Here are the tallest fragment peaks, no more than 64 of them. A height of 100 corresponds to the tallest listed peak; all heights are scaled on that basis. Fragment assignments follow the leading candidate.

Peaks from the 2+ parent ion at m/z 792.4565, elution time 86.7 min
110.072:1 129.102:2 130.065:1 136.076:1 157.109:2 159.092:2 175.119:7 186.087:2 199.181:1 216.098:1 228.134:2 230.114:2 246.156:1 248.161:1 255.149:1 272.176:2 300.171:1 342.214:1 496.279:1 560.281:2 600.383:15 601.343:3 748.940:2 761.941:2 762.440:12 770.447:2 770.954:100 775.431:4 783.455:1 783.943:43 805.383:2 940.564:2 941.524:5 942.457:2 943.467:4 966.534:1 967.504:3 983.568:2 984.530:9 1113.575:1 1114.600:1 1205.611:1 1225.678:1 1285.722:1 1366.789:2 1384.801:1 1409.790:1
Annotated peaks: 175.119 [y(1)] | 246.156 [y(2)] | 600.383 [y(5)] | 983.568 [y(8)] | 1114.600 [y(9)] | 601.343 [b(5)] | 984.530 [b(8)] | 1225.678 [b(10)] | 1409.790 [b(12)] | 157.109 [y(1)-H2O] | 342.214 [y(3)-NH3] | 966.534 [b(8)-H2O] | 967.504 [b(8)-NH3] | 783.455 [precursor-H2O++] | 783.943 [precursor-NH3++]
Best candidate: RVTIMPK(carb)DIQLAR [80%] / (carb)-RVTIMPKDIQLAR [5%] / other [15%]
Precursor neutral mass: 1582.898 Da

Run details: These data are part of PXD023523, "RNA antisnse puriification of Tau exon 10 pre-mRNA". Organism(s): Homo sapiens. UV crosslinking (600 mJ/cm2), lysis, biotinylated 90-mer DNA probe capture of target RNA on streptavidin beads, tryptic digestion; nanoLC C18 120 min gradient on Q Exactive HF, top-20 DDA; Proteome Discoverer 2.2. Sample details: strain: SH-SY5Y; material: cells; genotype: stably expressing Tau minigene; treatment: GAPDH mRNA probe pull-down (control); extract: RNA antisense purification after UV crosslinking. The peptides result from digestion with trypsin. Instrument = Q Exactive HF; fragmentation = HCD.